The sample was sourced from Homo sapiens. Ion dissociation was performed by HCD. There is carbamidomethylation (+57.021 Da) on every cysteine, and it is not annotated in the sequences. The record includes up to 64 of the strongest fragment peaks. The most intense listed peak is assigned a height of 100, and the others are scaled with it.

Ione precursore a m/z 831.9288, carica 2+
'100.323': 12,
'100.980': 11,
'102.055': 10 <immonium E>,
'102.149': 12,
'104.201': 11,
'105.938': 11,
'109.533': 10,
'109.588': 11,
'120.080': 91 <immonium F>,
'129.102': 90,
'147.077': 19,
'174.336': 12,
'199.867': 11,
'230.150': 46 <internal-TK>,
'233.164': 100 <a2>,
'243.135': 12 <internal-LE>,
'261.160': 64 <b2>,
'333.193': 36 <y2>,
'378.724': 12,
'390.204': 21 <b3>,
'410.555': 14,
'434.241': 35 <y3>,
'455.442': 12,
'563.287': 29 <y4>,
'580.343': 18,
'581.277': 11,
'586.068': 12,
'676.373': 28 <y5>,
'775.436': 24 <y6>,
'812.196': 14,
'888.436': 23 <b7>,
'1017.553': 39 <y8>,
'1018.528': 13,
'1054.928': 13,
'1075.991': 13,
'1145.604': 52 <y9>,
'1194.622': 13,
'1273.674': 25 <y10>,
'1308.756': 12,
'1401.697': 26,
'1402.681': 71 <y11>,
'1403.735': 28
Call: FLEQQNQVLQ(deam)TKW [55%]; FLEQQNQVLETKW [45%]
The evidence is split between these peptides.
Neutral mass: 1661.843 Da